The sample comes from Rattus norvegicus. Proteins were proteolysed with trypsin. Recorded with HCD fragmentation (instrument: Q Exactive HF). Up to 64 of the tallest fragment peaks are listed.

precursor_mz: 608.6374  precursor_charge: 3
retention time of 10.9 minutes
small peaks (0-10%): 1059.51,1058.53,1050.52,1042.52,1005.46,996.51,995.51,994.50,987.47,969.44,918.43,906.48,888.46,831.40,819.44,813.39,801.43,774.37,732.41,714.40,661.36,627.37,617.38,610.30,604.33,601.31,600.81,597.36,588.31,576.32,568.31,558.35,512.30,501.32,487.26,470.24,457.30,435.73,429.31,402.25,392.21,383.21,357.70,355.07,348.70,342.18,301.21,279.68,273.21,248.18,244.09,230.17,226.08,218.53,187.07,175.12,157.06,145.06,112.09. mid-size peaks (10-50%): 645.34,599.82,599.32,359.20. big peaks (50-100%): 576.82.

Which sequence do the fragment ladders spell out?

The 3+ precursor at m/z 608.6374 corresponds to a neutral mass of 1822.890 Da.

With water plus a proton (19.018) as the starting point, the y ladder from the C-terminus reads:
y1 175.12: +156.10 = R
y3 359.20: +184.08 = a gap (could be P + S, in either order)
y4 487.26: +128.06 = Q
y5 588.31: +101.05 = T
y6 645.34: +57.03 = G
y7 774.37: +129.03 = E
y8 831.40: +57.03 = G
y9 918.43: +87.03 = S
y10 1005.46: +87.03 = S
End of the y ladder to MH+: 818.44 = an unread stretch

Starting from a proton (1.007), the b series reads from the N-terminus:
b1 301.21: +300.20 = A with the terminal +229.16
b2 402.25: +101.04 = T
b3 501.32: +99.07 = V
b4 558.35: +57.03 = G
b6 732.41: +174.06 = maybe S + S
b7 819.44: +87.03 = S
b8 906.48: +87.04 = S

The steps fix [TMT6plex]-ATVG<174.06>SSSGEGTQ<184.08>R, where a mass stands for residues that they leave open.

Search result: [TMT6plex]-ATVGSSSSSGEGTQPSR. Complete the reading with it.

- SS: calculated 174.064, observed 174.06
- PS: calculated 184.085, observed 184.08
Calculated mass 1822.886 Da; observed 1822.890 Da.

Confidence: firm
Fragment matches: 175.12 y1+ | 359.20 y3+ | 487.26 y4+ | 588.31 y5+ | 645.34 y6+ | 774.37 y7+ | 831.40 y8+ | 918.43 y9+ | 1005.46 y10+ | 301.21 b1+ | 402.25 b2+ | 501.32 b3+ | 558.35 b4+ | 732.41 b6+ | 819.44 b7+ | 906.48 b8+ | 342.18 y3-NH3+ | 470.24 y4-NH3+ | 813.39 y8-H2O+ | 627.37 b5-H2O+ | 714.40 b6-H2O+ | 801.43 b7-H2O+ | 888.46 b8-H2O+ | 273.21 a1+ | 226.08 internal GEG-H2O | 244.09 internal GEG | 112.09 Imm-R-NH3 | 230.17 whole tag